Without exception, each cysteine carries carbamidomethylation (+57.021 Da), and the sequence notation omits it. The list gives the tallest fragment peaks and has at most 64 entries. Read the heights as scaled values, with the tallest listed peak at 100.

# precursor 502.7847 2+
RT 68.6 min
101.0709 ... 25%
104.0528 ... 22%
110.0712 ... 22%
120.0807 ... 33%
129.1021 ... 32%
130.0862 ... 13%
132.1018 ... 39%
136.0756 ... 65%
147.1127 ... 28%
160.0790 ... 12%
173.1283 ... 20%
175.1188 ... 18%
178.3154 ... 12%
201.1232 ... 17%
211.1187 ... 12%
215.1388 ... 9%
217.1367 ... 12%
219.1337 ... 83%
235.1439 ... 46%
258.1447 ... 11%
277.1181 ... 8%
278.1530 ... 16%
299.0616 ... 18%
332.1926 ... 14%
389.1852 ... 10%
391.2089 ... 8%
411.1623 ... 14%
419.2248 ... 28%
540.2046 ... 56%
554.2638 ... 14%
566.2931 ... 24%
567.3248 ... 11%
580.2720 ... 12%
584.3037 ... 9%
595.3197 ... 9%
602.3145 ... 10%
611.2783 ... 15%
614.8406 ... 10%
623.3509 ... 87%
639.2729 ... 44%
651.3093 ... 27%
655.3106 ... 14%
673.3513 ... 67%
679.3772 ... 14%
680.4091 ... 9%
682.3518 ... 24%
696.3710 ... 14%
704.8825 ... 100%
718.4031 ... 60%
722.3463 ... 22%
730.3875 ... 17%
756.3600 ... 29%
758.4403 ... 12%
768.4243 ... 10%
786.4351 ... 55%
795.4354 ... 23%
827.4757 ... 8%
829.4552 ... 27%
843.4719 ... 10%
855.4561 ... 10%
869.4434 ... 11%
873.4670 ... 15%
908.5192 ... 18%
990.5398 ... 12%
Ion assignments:
ion	m/z
y1	132.1018
y2-H2O	201.1232
y2	219.1337
b5++	258.1447
b6-H2O	584.3037
b6	602.3145
b7	673.3513
a8	758.4403
b8-H2O	768.4243
b8	786.4351
b9-H2O	855.4561
b9	873.4670
Leading candidate: KGDTLSAISL (confidence 0.99)
Modifications: none | Calculated monoisotopic mass: 1003.5550 Da | Error: -0.1 ppm | Intensity explained: 22% | Cleavages seen: 5 of 9 | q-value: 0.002 | Observed mass: 1003.555 Da | Specificity: one end was not made by the enzyme | Residues the ladder does not order: K1-L5

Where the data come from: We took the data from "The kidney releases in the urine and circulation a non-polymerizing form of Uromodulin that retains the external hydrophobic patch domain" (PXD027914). Recorded for this sample: organism: Homo sapiens; method: Orbitrap Fusion Lumos, trypsin digest, EThcD. Peptides were produced with trypsin as the protease. MS/MS fragmentation: HCD.